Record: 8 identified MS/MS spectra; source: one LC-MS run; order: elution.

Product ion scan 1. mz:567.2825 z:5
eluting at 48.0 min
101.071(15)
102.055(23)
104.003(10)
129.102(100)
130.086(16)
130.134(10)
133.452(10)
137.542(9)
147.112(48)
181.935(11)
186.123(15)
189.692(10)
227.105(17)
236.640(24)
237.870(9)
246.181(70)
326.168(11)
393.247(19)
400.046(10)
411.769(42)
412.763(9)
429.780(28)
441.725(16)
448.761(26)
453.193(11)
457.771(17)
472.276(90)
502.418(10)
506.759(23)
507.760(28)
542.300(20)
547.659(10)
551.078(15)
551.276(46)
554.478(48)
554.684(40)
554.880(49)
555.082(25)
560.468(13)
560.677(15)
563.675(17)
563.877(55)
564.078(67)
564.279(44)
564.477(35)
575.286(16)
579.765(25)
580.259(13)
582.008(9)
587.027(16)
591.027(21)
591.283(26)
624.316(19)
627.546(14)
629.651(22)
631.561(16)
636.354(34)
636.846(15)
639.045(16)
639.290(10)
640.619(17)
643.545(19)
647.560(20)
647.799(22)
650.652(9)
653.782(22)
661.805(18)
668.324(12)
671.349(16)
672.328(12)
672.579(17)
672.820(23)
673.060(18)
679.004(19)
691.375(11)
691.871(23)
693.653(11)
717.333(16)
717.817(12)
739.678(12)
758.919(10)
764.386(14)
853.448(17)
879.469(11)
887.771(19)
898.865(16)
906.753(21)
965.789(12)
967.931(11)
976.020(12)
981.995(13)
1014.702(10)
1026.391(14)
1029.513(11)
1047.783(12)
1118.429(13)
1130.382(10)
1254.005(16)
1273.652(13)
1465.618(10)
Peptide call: RKQEEQM[Oxidation]ETEQQNKDEGKKPEVK
Estimated probability: 0.99
Modified residues: oxidation on M7
Ion assignments:
101.071 → imm. Q
102.055 → imm. E
129.102 → y1-18
130.086 → y1-17
147.112 → y1
236.640 → y4^2+
246.181 → y2
326.168 → int(PEV)
393.247 → y7^2+
448.761 → y8-18^2+
457.771 → y8^2+
472.276 → y4
542.300 → b4
554.478 → precursor-64^5+
554.684 → precursor-64^5+ isotope
554.880 → precursor-64^5+ 2nd isotope
555.082 → precursor-64^5+ 3rd isotope
563.675 → precursor-18^5+
563.877 → precursor-17^5+
564.078 → precursor-17^5+ isotope
564.279 → precursor-17^5+ 2nd isotope
564.477 → precursor-17^5+ 3rd isotope
579.765 → b9-18^2+
580.259 → b9-17^2+
629.651 → y16^3+
636.354 → y11^2+
671.349 → b5
691.375 → y12-18^2+
691.871 → y12-17^2+
717.333 → b11^2+
879.469 → y15^2+

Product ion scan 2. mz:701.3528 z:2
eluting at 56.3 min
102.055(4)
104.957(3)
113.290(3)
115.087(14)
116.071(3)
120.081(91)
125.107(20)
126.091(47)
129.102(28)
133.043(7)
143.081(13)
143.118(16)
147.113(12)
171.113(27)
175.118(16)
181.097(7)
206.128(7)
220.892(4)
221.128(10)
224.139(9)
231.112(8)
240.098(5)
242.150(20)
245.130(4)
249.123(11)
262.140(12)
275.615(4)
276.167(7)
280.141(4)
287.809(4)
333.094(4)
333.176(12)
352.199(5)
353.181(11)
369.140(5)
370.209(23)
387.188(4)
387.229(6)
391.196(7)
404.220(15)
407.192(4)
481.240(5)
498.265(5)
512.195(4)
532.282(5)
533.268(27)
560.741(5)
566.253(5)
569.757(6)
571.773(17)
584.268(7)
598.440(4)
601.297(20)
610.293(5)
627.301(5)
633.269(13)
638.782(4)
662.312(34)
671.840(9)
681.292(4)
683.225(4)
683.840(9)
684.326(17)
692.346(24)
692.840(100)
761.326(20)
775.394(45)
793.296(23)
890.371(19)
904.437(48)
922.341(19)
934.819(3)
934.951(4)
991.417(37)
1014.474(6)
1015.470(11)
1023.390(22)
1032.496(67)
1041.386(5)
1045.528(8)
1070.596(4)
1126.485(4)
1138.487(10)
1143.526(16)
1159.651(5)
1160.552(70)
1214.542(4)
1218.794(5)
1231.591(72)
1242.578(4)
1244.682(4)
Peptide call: [Acetyl]-KAQQELEEQTR
Estimated probability: 0.99
Modified residues: acetylation on the N-terminus
Ion assignments:
102.055 → imm. E
143.118 → a1
171.113 → b1
175.118 → y1
224.139 → b2-18
242.150 → b2
276.167 → y2
352.199 → b3-18
353.181 → b3-17
370.209 → b3
481.240 → b4-17
498.265 → b4
533.268 → y4
571.773 → y9-18^2+
662.312 → y5
692.346 → precursor-18^2+
692.840 → precursor-17^2+
775.394 → y6
904.437 → y7
1015.470 → y8-17
1032.496 → y8
1143.526 → y9-17
1160.552 → y9
1231.591 → y10

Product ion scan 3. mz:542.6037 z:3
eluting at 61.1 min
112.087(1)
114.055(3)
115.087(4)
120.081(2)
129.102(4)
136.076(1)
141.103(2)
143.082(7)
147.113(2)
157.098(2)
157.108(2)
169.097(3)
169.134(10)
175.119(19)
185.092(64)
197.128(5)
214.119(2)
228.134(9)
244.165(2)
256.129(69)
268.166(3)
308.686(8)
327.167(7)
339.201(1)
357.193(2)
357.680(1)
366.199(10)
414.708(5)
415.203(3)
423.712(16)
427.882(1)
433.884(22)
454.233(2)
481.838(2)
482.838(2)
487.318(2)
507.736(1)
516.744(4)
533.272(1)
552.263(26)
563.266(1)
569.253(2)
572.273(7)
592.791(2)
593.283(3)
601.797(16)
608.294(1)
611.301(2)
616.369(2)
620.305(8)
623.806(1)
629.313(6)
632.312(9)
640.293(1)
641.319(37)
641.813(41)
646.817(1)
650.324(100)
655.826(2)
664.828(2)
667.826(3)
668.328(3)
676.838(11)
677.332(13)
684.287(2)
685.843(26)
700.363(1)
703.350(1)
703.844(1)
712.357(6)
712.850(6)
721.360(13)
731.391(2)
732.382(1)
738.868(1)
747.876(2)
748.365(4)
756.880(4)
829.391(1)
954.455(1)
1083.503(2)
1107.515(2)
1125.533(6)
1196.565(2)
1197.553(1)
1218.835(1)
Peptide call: [Acetyl]-AAAAPVAADDDERRR
Estimated probability: 0.99
Modified residues: acetylation on the N-terminus
Ion assignments:
112.087 → imm. R-17
114.055 → b1
115.087 → int(AA-28)
141.103 → int(AP-28)
143.082 → int(AA)
157.098 → a2
157.108 → y1-18
169.097 → int(AP)
169.134 → int(PV-28)
175.119 → y1
185.092 → b2
197.128 → int(PV)
214.119 → int(AAA)
228.134 → a3
244.165 → y3^2+
256.129 → b3
268.166 → int(APV)
308.686 → y4^2+
327.167 → b4
339.201 → int(AAPV)
357.193 → y5-18^2+
366.199 → y5^2+
414.708 → y6-18^2+
415.203 → y6-17^2+
423.712 → y6^2+
454.233 → int(PVAAD)
487.318 → y3
507.736 → y8-18^2+
516.744 → y8^2+
552.263 → y9^2+
569.253 → int(PVAADD)
592.791 → y10-18^2+
593.283 → y10-17^2+
601.797 → y10^2+
616.369 → y4
641.319 → y11-18^2+
641.813 → y11-17^2+
650.324 → y11^2+
676.838 → y12-18^2+
677.332 → y12-17^2+
685.843 → y12^2+
712.357 → y13-18^2+
712.850 → y13-17^2+
721.360 → y13^2+
731.391 → y5
747.876 → y14-18^2+
748.365 → y14-17^2+
756.880 → y14^2+
829.391 → y6-17

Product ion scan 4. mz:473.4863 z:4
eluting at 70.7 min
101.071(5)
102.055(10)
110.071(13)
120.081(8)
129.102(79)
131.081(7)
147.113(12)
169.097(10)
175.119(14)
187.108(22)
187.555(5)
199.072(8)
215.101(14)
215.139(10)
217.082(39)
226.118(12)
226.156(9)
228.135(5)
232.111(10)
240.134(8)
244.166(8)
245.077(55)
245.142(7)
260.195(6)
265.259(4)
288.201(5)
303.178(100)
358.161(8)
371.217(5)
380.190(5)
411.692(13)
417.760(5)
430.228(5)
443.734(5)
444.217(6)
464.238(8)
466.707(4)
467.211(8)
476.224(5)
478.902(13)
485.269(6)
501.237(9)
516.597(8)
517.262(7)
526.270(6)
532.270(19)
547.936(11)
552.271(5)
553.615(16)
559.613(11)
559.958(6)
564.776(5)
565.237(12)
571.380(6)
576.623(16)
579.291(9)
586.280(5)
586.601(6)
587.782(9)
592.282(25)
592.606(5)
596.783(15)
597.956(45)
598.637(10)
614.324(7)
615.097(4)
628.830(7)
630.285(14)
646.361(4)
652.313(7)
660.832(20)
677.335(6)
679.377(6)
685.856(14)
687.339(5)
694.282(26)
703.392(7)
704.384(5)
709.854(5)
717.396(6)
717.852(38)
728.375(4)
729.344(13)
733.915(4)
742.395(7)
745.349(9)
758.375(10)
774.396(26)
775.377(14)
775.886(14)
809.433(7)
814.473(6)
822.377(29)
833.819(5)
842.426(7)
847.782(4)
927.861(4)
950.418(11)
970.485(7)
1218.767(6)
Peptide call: VDELNKEIQKEM[Oxidation]DQR
Estimated probability: 0.99
Modified residues: oxidation on M12
Ion assignments:
101.071 → imm. Q
102.055 → imm. E
175.119 → y1
187.108 → a2
215.101 → b2
303.178 → y2
358.161 → int(DEL)
411.692 → y6^2+
467.211 → y7-17^2+
478.902 → y11^3+
485.269 → int(ELNK)
501.237 → y4-64
516.597 → y12^3+
526.270 → b9-18^2+
559.613 → y13^3+
565.237 → y4
587.782 → y9-18^2+
596.783 → y9^2+
597.956 → y14^3+
628.830 → y10-64^2+
630.285 → y5-64
652.313 → y10-17^2+
660.832 → y10^2+
685.856 → y11-64^2+
694.282 → y5
717.852 → y11^2+
742.395 → y12-64^2+
758.375 → y6-64
774.396 → y12^2+
822.377 → y6

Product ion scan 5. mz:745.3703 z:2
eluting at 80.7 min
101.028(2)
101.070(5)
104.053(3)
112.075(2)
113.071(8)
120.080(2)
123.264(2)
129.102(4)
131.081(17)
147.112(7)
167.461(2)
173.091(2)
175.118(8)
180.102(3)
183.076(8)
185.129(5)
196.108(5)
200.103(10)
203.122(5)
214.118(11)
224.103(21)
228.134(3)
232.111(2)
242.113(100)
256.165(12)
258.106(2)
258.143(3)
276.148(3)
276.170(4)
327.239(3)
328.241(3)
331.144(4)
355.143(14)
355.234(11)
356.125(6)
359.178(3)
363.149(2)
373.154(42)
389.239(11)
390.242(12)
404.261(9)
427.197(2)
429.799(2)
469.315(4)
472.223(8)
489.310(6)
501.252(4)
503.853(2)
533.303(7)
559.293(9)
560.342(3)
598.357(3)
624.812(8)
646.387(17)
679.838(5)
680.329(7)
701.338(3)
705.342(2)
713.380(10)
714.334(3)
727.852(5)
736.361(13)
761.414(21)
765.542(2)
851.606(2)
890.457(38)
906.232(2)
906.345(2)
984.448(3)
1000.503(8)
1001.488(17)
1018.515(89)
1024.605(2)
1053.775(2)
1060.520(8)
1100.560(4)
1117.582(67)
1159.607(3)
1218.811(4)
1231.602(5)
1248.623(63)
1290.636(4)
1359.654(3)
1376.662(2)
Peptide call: [Acetyl]-AQMVQEDLEKTR
Estimated probability: 0.99
Modified residues: acetylation on the N-terminus
Ion assignments:
101.070 → imm. Q
104.053 → imm. M
175.118 → y1
214.118 → a2
224.103 → b2-18
228.134 → int(VQ)
242.113 → b2
258.106 → int(QE)
258.143 → int(EK)
276.170 → y2
355.143 → b3-18
356.125 → b3-17
373.154 → b3
404.261 → y3
472.223 → b4
501.252 → y8-17^2+
533.303 → y4
559.293 → y9^2+
624.812 → y10^2+
646.387 → y5
679.838 → y11-18^2+
680.329 → y11-17^2+
736.361 → precursor-18^2+
761.414 → y6
890.457 → y7
1000.503 → y8-18
1001.488 → y8-17
1018.515 → y8
1100.560 → y9-17
1117.582 → y9
1231.602 → y10-17
1248.623 → y10
1359.654 → y11-17

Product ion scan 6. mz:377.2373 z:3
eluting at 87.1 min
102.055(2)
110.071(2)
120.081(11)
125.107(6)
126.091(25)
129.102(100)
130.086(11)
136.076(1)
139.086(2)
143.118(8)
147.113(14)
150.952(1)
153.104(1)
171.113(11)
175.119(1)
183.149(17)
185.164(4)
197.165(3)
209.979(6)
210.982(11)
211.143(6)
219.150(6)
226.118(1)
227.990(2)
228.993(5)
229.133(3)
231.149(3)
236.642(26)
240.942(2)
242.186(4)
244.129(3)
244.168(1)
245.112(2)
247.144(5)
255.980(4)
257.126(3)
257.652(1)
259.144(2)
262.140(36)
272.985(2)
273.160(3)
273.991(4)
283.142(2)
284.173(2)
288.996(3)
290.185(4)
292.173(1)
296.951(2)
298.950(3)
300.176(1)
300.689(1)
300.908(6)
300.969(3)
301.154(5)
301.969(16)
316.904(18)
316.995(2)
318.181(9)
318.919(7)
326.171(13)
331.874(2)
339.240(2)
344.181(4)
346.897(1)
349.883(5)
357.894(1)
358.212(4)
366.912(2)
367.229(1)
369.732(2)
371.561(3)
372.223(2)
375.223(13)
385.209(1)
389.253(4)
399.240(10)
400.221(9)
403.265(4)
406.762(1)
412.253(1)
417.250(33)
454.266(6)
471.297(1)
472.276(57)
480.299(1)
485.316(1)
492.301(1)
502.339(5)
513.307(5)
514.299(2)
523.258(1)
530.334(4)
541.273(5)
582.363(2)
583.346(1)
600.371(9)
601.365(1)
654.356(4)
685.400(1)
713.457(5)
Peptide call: [Acetyl]-KFVIKPIDK
Estimated probability: 0.99
Modified residues: acetylation on the N-terminus
Ion assignments:
120.081 → imm. F
129.102 → y1-18
130.086 → y1-17
143.118 → a1
147.113 → y1
171.113 → b1
183.149 → int(PI-28)
211.143 → int(PI)
219.150 → int(FV-28)
236.642 → y4^2+
242.186 → int(IK)
244.129 → y2-18
245.112 → y2-17
247.144 → int(FV)
262.140 → y2
290.185 → a2
292.173 → y5-17^2+
300.689 → y5^2+
301.154 → b2-17
318.181 → b2
326.171 → int(PID)
339.240 → int(IKP)
369.732 → b6-17^2+
371.561 → precursor-17^3+
375.223 → y3
389.253 → a3
399.240 → b3-18
400.221 → b3-17
406.762 → y7^2+
417.250 → b3
454.266 → y4-18
471.297 → y8-18^2+
472.276 → y4
480.299 → y8^2+
492.301 → b8^2+
502.339 → a4
513.307 → b4-17
530.334 → b4
582.363 → y5-18
583.346 → y5-17
600.371 → y5
713.457 → y6

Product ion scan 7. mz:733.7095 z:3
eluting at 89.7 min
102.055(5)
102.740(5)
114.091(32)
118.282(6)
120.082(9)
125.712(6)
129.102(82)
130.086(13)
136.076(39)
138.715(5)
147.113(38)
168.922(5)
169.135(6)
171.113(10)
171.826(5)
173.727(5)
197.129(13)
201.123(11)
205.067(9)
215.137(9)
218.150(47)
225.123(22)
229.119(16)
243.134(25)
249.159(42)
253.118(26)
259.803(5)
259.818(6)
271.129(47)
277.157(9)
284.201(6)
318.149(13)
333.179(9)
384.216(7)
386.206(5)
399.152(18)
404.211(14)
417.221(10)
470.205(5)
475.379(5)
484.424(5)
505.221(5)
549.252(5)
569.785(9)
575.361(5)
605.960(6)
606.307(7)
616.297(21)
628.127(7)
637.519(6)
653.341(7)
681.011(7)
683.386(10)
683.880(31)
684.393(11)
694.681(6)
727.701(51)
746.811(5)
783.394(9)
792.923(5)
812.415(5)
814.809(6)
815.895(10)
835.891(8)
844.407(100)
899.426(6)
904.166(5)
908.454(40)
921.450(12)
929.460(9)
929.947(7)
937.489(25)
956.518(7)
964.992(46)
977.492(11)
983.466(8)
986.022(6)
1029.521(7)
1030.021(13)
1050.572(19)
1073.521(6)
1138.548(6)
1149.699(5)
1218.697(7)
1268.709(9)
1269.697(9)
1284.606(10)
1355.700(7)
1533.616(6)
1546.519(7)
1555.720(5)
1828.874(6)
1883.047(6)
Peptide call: [Acetyl]-VELKGTVRPANDFNPDADAK
Estimated probability: 0.90
Modified residues: acetylation on the N-terminus
Ion assignments:
102.055 → imm. E
114.091 → a1
120.082 → imm. F
129.102 → y1-18
130.086 → y1-17
147.113 → y1
201.123 → y2-17
218.150 → y2
243.134 → a2
253.118 → b2-18
271.129 → b2
333.179 → y3
384.216 → b3
386.206 → y4-18
399.152 → int(PDAD)
404.211 → y4
616.297 → y6
727.701 → precursor-18^3+
815.895 → y15^2+
835.891 → y16-17^2+
844.407 → y16^2+
908.454 → y17^2+
964.992 → y18^2+
1029.521 → y19^2+
1030.021 → y19^2+ isotope

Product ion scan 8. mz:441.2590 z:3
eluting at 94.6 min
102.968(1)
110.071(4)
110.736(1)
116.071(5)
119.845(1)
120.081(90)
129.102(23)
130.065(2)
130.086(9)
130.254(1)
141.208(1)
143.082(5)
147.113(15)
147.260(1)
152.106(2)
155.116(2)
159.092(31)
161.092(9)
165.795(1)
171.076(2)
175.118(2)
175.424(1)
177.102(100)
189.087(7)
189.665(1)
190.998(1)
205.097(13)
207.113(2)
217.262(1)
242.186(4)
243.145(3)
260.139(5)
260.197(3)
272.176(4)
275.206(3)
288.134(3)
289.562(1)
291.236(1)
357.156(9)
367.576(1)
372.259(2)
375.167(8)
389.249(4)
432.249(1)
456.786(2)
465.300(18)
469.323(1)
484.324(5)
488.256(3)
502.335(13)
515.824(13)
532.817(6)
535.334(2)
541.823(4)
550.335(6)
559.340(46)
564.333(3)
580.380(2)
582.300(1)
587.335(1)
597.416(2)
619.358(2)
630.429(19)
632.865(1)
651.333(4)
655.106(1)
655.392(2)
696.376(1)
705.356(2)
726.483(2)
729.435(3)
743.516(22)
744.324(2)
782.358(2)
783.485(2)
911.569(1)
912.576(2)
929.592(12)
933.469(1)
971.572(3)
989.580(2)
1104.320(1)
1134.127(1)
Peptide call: GFSTWLKLNKK
Estimated probability: 0.99
Modified residues: none
Ion assignments:
120.081 → imm. F
129.102 → y1-18
130.086 → y1-17
147.113 → y1
159.092 → imm. W
161.092 → int(ST-28)
171.076 → int(ST-18)
177.102 → a2
189.087 → int(ST)
205.097 → b2
242.186 → int(LK)
243.145 → int(NK)
260.139 → int(TW-28)
275.206 → y2
288.134 → int(TW)
372.259 → y6^2+
375.167 → b4-18
389.249 → y3
456.786 → y7-17^2+
465.300 → y7^2+
484.324 → y4-18
502.335 → y4
515.824 → y8^2+
550.335 → y9-18^2+
559.340 → y9^2+
630.429 → y5
726.483 → y6-17
743.516 → y6
929.592 → y7

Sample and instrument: Derived from Homo sapiens. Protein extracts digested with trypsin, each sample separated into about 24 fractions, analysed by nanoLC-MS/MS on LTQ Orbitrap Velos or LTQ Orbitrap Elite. Digested with trypsin. Peptide fragmentation: HCD.